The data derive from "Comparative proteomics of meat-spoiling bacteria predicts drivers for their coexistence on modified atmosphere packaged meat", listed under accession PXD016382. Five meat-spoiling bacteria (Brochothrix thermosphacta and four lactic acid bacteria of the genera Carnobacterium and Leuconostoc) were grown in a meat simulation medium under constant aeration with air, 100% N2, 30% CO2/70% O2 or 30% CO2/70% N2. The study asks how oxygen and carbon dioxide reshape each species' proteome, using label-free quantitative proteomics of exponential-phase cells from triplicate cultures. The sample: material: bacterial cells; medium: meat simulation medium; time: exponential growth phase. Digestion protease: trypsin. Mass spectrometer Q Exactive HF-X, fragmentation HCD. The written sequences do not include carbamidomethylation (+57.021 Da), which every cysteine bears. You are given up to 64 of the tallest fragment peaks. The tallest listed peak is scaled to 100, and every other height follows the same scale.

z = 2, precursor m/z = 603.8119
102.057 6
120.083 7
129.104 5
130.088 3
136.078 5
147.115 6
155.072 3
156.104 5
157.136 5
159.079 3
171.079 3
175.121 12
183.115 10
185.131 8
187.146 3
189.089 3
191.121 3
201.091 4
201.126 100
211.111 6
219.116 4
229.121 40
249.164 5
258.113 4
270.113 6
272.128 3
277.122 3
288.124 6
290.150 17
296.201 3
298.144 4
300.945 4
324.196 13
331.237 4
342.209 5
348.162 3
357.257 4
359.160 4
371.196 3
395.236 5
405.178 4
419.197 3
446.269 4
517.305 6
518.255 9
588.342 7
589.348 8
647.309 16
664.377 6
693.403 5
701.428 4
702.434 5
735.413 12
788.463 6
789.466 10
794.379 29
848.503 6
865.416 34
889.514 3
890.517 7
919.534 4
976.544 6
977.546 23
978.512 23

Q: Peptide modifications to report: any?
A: No, there is none to report.

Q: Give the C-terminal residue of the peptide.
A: Arginine, written R.

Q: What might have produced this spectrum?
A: EVIAFEIDDR [near certain]

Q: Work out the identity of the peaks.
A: 102.06: a1, 120.08: Imm-F, 157.14: int(IA-CO), 175.12: y1, 185.13: int(IA), 191.12: int(AF-CO), 201.13: a2, 211.11: b2-H2O, 219.12: int(AF), 229.12: b2, 277.12: int(FE), 290.15: y2, 324.20: b3-H2O, 342.21: b3, 348.16: int(AFE), 395.24: b4-H2O, 405.18: y3, 647.31: y5, 794.38: y6, 865.42: y7
Another precursor seems to contribute: DISTSLAADALK, 2+, precursor 602.83. Ions: 147.12: y1, 331.24: y3, 446.27: y4, 517.31: y5, 588.34: y6, 701.43: y7, 788.46: y8, 889.51: y9, 976.54: y10